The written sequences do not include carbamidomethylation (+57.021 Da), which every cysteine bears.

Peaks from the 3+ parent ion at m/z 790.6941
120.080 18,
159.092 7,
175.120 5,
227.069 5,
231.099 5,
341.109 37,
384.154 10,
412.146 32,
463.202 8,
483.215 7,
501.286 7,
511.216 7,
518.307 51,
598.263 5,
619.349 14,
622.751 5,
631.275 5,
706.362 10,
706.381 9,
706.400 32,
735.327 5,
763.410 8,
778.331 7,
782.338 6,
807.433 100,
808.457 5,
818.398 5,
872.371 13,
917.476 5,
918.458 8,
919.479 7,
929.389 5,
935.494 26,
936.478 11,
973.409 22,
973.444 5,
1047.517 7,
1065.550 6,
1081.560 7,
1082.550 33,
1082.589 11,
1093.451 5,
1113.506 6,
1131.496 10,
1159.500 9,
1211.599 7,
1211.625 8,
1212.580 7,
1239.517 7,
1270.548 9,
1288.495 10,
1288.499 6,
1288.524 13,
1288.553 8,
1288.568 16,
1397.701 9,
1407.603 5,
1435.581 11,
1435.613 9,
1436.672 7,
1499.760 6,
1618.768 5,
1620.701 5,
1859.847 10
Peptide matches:
1) (-17.03)-QDNAVSHHTWEFQTSTPVFR (very strong)
Mods: cyclisation to pyroglutamate on the N-terminus; Monoisotopic mass: 2369.0825 Da; Mass error: -9.3 ppm; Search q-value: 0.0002; Observed mass: 2369.060 Da; Order not fixed by the main ion series: Q1-D2, S6-H7, P17-F19
Annotated peaks:
120.080 18 [F immonium],
159.092 7 [W immonium],
175.120 5 [y1],
227.069 5 [b2],
231.099 5 [unknown],
341.109 37 [b3],
384.154 10 [unknown],
412.146 32 [b4],
463.202 8 [int SHHT],
483.215 7 [unknown],
501.286 7 [y4-NH3],
511.216 7 [b5],
518.307 51 [y4],
598.263 5 [unknown],
619.349 14 [y5],
622.751 5 [unknown],
631.275 5 [unknown],
706.362 10 [unknown],
706.381 9 [y6],
706.400 32 [unknown],
735.327 5 [unknown],
763.410 8 [unknown],
778.331 7 [unknown],
782.338 6 [b13(2+)],
807.433 100 [y7],
808.457 5 [unknown],
818.398 5 [y13(2+)],
872.371 13 [b8],
917.476 5 [y8-H2O],
918.458 8 [y8-NH3],
919.479 7 [unknown],
929.389 5 [unknown],
935.494 26 [y8],
936.478 11 [unknown],
973.409 22 [b9],
973.444 5 [unknown],
1047.517 7 [unknown],
1065.550 6 [y9-NH3],
1081.560 7 [unknown],
1082.550 33 [y9],
1082.589 11 [unknown],
1093.451 5 [unknown],
1113.506 6 [unknown],
1131.496 10 [a10],
1159.500 9 [b10],
1211.599 7 [y10],
1211.625 8 [unknown],
1212.580 7 [unknown],
1239.517 7 [unknown],
1270.548 9 [b11-H2O],
1288.495 10 [unknown],
1288.499 6 [unknown],
1288.524 13 [b11],
1288.553 8 [unknown],
1288.568 16 [unknown],
1397.701 9 [y11],
1407.603 5 [a12],
1435.581 11 [unknown],
1435.613 9 [b12],
1436.672 7 [unknown],
1499.760 6 [unknown],
1618.768 5 [y13-NH3],
1620.701 5 [unknown],
1859.847 10 [y15]

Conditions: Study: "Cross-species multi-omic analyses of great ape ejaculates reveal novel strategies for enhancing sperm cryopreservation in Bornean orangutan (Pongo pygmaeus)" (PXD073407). The study's record names Pan troglodytes and Pongo pygmaeus. Sample details: material: seminal plasma. The digestion used trypsin. Instrument used: Orbitrap Fusion.